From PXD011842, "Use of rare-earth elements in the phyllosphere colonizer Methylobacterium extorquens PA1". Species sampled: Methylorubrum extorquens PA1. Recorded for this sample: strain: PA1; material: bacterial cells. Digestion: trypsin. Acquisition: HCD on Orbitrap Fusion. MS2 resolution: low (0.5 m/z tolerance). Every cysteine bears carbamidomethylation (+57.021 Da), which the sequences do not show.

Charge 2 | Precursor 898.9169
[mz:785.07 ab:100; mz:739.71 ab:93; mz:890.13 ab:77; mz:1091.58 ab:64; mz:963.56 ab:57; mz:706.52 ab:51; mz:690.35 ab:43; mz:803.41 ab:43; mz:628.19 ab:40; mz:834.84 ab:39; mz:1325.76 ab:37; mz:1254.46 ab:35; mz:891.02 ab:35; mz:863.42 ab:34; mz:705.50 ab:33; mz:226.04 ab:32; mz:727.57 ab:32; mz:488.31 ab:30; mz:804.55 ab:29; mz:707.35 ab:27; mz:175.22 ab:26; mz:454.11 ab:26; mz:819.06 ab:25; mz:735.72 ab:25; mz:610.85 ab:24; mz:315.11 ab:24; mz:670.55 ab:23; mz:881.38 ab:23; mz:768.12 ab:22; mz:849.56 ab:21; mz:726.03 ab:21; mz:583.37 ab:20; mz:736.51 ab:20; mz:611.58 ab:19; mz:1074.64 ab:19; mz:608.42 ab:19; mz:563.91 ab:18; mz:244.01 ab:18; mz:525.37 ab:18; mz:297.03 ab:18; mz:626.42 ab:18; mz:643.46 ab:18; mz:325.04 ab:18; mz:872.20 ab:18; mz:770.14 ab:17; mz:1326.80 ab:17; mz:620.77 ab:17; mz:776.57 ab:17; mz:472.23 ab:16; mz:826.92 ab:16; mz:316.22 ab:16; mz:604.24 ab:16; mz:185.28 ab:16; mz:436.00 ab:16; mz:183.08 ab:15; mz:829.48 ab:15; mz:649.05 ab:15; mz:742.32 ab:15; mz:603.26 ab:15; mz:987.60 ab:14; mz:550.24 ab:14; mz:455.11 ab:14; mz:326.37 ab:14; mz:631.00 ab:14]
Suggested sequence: EVNEAYQCLSDGQKR (99%)
Chemical formula: C73H117N23O28S; Mass error: +1.9 ppm; Intensity explained: 47%; Protein match: Chaperone protein DnaJ (dnaJ, A9W6R8); Residues: 49-63; Protein's organism: Methylorubrum extorquens; Precursor neutral mass: 1795.819 Da; Residues the ladder does not order: N3-E4, G12-K14
Fragment matches:
785.07: y13++
890.13: precursor-H2O++
1091.58: y9
963.56: y8
706.52: b6
690.35: y6
803.41: y7
628.19: y10++
834.84: y14++
1325.76: y11
1254.46: y10
488.31: y4
804.55: y7 M+1
707.35: b6 M+1
175.22: y1
315.11: a3
1074.64: y9-NH3
525.37: b5-H2O
1326.80: y11 M+1
472.23: b4
603.26: y5
326.37: b3-NH3